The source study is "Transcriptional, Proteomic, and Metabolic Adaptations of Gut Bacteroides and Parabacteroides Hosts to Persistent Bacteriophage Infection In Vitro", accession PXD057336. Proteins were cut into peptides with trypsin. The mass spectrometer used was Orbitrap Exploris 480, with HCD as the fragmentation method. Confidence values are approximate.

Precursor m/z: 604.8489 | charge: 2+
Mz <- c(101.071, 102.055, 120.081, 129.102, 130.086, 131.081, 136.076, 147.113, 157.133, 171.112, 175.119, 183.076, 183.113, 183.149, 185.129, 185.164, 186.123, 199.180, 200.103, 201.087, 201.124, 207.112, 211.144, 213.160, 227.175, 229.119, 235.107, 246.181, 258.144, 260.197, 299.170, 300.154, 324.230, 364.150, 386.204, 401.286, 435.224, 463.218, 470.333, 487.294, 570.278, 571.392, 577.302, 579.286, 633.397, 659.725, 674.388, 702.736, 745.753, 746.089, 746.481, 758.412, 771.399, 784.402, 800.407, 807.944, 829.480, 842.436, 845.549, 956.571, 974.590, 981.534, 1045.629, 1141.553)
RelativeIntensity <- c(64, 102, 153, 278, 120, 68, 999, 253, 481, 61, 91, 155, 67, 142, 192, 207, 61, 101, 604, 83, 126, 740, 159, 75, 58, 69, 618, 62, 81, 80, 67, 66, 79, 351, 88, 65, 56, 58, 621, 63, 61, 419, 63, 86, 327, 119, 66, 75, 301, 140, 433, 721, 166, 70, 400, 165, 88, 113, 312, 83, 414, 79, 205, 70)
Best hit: YAEVLYPLIK
How sure: confident, 99%
Molecular formula: C60H93N11O15
Share of listed intensity explained: 57%
Backbone bonds with an ion: 8 of 9
Measured neutral mass: 1207.683 Da
Ions assigned:
102.055 imm. E
129.102 y1-H2O
130.086 y1-NH3
136.076 imm. Y
147.113 y1
183.076 internal-AE-H2O
183.149 internal-PL-CO
185.164 internal-VL-CO
199.180 internal-LI-CO
201.087 internal-AE
201.124 internal-EV-CO
207.112 a2
211.144 internal-PL
213.160 internal-VL
227.175 internal-LI
229.119 internal-EV
235.107 b2
260.197 y2
300.154 internal-AEV
324.230 internal-PLI
364.150 b3
435.224 a4
463.218 b4
470.333 y4
487.294 internal-LYPL
633.397 y5
746.481 y6
845.549 y7
974.590 y8
1045.629 y9